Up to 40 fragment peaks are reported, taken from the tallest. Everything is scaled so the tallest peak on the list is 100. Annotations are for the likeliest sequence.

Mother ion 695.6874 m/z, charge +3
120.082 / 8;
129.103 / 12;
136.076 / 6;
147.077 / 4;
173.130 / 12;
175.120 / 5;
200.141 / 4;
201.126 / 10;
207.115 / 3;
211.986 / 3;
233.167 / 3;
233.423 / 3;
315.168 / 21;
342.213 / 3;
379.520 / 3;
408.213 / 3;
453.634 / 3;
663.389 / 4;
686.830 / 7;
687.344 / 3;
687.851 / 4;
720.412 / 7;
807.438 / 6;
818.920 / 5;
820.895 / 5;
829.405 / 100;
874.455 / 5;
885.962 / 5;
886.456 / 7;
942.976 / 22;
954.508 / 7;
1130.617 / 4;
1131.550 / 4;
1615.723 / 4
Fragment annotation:
m/z 175.120: y(1)
m/z 663.389: y(5)
m/z 720.412: y(6)
m/z 807.438: y(7)
m/z 954.508: y(8)
m/z 829.405: y(16)²⁺
m/z 885.962: y(17)²⁺
m/z 942.976: y(18)²⁺
m/z 201.126: b(2)
m/z 315.168: b(3)
m/z 1131.550: b(12)
m/z 820.895: y(16)-NH3²⁺
m/z 173.130: a(2)
m/z 120.082: imm F
m/z 886.456: y(17)²⁺ 13C
Candidate: SLNIPGEQGGGVFSGVEFLR + a sodium ion in place of a proton (+21.982 Da) (site open) [uncertain]
Measured neutral mass: 2084.040 Da

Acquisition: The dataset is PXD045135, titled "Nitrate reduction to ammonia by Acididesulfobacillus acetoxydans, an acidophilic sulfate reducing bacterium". This one is from Acididesulfobacillus acetoxydans. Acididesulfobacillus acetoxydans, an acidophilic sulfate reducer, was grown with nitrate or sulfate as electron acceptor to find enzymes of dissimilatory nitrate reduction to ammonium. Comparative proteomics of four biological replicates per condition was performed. Conditions of this sample: strain: DSM 29876; material: cells; medium: anoxic basal medium with glycerol and yeast extract; time: mid-exponential phase; treatment: sulfate as electron acceptor (20 mM sulfate). Digested with trypsin. Instrument and fragmentation method: Orbitrap Exploris 480, HCD.